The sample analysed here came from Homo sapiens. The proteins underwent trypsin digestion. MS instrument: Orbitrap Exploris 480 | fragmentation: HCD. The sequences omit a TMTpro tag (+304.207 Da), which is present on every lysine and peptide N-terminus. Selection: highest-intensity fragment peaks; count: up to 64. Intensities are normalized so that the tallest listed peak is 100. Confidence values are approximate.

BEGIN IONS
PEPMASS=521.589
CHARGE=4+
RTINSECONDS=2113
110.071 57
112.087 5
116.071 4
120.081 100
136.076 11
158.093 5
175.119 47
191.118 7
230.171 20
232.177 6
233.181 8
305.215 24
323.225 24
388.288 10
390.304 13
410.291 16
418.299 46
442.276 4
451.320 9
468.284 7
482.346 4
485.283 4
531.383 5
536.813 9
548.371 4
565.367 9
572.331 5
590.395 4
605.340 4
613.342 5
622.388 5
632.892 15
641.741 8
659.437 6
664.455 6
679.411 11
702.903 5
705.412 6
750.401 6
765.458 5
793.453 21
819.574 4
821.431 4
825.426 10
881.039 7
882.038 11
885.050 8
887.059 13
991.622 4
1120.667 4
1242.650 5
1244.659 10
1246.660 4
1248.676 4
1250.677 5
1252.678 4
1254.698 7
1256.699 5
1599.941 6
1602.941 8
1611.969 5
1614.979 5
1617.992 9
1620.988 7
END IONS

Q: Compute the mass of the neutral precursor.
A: Multiplying (m/z − 1.00728) by 4 gives a neutral mass of 2082.327 Da.

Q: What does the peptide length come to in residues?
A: Its length is 10 residues.

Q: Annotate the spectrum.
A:
mz,ion
175.12,y1 +R
819.57,y4 +IVK
410.29,y4++
991.62,y6 +GD
1120.67,y7 +E
418.30,b1 +L
531.38,b2 +I
482.35,b3++ +K
632.89,b6++ +EGD
158.09,y1-NH3
590.40,y2-NH3
390.30,a1
112.09,Imm-R-NH3
305.22,tag ion

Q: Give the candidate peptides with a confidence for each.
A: LIKEGDIVKR - confident

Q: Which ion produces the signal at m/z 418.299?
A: Ion: b1. m/z: 418.299. Corresponds to the first residue (L), charge 1+.

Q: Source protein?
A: ATP synthase F(1) complex subunit alpha, mitochondrial (ATP5F1A, P25705), residues 124 to 133.